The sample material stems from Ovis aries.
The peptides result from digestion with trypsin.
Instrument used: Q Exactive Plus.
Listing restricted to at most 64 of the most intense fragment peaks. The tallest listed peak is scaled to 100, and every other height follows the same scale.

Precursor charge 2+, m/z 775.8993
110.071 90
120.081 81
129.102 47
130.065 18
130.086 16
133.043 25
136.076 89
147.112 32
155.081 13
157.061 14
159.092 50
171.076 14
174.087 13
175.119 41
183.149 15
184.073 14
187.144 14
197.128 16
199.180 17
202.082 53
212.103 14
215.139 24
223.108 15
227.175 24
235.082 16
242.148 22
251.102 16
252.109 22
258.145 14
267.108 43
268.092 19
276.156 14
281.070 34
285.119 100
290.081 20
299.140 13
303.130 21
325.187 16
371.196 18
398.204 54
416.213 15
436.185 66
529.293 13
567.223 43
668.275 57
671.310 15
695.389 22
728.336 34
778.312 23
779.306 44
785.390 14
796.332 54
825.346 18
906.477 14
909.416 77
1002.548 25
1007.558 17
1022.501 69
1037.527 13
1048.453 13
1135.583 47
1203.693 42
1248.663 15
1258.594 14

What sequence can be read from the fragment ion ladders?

The uncharged mass of the precursor at m/z 775.8993 (2+) is 1549.784 Da.

y fragments, read from the C-terminus, starting with one water and one proton (19.018):
y1 147.112: +128.094 = K
y2 276.156: +129.044 = E
y3 436.185: +160.029 = C(+57.02)
y4 567.223: +131.038 = M
y5 668.275: +101.052 = T
y6 796.332: +128.057 = Q
y7 909.416: +113.084 = L/I
y8 1022.501: +113.085 = L/I
y9 1135.583: +113.082 = L/I
y10 1248.663: +113.080 = L/I
End of the y ladder to MH+: 302.13 = a gap, not read here

From the N-terminus, the b series, with one proton (1.007) as its origin:
b2 202.082: +201.075 = perhaps N + S (order unknown)
b3 303.130: +101.048 = T
b4 416.213: +113.083 = L/I
b5 529.293: +113.080 = L/I

Result: [gap 201.075]TLLLLQTMC[Carbamidomethyl]EK, incomplete where a mass is shown. I and L are not distinguished.

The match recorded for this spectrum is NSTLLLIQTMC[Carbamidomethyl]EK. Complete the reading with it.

201.075 Da is NS, whose residues add up to 201.075.
Total: 1549.784 Da calculated, 1549.784 Da from the precursor.

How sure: 0.99
Labelled peaks: 129.102: y1-18 | 130.086: y1-17 | 133.043: immonium C(cam) | 147.112: y1 | 174.087: a2 | 184.073: b2-18 | 187.144: TL-28 internal | 197.128: TL-18 internal | 199.180: LL-28 internal | 202.082: b2 | 215.139: TL internal | 227.175: LL internal | 242.148: IQ internal | 258.145: y2-18 | 276.156: y2 | 285.119: b3-18 | 290.081: C[Carbamidomethyl]E internal | 303.130: b3 | 398.204: b4-18 | 416.213: b4 | 436.185: y3 | 529.293: b5 | 567.223: y4 | 668.275: y5 | 779.306: y6-17 | 796.332: y6 | 909.416: y7 | 1022.501: y8 | 1135.583: y9 | 1248.663: y10